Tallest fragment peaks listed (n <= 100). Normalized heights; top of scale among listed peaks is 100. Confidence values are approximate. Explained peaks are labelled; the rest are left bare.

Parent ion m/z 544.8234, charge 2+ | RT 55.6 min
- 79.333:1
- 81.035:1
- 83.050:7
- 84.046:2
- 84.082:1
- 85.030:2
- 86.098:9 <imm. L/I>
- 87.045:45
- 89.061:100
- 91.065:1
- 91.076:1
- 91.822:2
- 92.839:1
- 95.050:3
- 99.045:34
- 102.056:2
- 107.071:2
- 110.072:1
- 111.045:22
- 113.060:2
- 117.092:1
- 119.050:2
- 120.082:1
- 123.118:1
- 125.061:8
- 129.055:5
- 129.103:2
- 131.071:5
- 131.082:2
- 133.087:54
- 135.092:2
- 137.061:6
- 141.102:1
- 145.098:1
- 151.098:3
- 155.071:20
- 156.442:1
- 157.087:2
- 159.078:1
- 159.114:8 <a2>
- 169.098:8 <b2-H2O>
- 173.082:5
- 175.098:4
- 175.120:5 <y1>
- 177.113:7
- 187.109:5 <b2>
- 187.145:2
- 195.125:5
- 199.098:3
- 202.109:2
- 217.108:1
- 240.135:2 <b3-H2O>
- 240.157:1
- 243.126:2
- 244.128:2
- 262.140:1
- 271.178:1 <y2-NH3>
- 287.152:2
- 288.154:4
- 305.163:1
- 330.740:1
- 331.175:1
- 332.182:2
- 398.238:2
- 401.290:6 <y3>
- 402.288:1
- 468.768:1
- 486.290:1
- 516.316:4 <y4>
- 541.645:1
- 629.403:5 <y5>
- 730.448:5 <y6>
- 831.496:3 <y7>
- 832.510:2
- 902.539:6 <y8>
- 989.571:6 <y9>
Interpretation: VSATTLDLLR - very high, 99%
PTMs: none; Calculated mass: 1087.6237 Da; Precursor mass error: +7.8 ppm; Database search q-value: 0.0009; Source protein: ATP synthase subunit b-delta (atpFH, A0R203); Observed mass: 1087.632 Da; Residues the ladder does not order: none

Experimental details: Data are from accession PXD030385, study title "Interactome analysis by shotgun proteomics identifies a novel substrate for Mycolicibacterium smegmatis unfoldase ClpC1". Organism(s): Mycolicibacterium smegmatis MC2 155. Experimental condition: strain: MC2155; treatment: anti-FLAG co-immunoprecipitation. Digest: trypsin. Spectrometer: Q Exactive.